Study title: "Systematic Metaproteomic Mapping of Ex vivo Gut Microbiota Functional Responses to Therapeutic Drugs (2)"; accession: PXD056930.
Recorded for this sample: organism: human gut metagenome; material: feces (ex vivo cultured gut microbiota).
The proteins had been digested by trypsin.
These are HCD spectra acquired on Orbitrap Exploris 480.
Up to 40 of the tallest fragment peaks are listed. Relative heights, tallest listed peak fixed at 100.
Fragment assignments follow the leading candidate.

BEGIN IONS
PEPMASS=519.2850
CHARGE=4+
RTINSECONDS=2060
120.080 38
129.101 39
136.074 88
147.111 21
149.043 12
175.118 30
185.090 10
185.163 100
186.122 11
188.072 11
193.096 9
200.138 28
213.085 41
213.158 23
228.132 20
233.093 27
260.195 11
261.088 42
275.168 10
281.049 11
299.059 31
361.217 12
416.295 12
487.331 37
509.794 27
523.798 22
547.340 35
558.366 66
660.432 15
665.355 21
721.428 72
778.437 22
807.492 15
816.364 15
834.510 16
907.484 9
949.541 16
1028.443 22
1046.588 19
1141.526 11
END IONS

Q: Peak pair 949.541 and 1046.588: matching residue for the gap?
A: The spacing of 97.047 matches proline (P), whose residue mass is 97.053.

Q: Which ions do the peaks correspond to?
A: y1 (175.118), y3 (416.295), y4 (487.331), y5 (558.366), y6 (721.428), y6++ (361.217), y7 (834.510), y8 (949.541), y9 (1046.588), y9++ (523.798), b2 (213.158), y3-NH3++ (200.138), a2 (185.163), internal PD-CO (185.090), internal PD (213.085), internal IN (228.132), immonium Y (136.074)

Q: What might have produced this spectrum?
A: VINLDKESEPDIYAAIKR - firm, 99%

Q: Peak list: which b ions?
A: b2.

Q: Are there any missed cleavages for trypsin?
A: After K6 and K17; 2 in total.

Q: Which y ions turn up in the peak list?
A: y1, y3, y4, y5, y6, y7, y8 and y9.